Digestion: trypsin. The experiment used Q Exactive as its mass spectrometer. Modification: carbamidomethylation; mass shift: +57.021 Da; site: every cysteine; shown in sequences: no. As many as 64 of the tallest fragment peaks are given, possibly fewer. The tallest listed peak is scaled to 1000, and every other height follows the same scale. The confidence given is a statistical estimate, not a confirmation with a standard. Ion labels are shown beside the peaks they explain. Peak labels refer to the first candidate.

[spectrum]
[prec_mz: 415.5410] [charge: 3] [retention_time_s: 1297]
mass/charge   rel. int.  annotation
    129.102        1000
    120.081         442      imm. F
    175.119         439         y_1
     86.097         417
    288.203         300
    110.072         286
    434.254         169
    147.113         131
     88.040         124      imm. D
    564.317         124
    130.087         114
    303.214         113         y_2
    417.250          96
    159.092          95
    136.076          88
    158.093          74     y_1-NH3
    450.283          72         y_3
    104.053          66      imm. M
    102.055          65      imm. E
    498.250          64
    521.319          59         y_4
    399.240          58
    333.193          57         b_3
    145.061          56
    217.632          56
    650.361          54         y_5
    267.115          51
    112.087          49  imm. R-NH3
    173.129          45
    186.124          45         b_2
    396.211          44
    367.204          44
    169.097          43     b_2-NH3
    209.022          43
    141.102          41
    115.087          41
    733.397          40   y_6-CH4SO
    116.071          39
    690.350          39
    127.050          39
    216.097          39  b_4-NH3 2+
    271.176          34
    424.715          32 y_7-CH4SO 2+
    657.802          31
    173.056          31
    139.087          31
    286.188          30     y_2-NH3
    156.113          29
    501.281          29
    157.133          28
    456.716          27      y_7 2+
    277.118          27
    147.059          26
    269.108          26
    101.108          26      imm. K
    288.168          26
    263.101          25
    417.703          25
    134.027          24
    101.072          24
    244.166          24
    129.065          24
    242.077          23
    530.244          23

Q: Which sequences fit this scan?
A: GKFDM(ox)EAFKR, probability 99%

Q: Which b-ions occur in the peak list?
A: b2 and b3.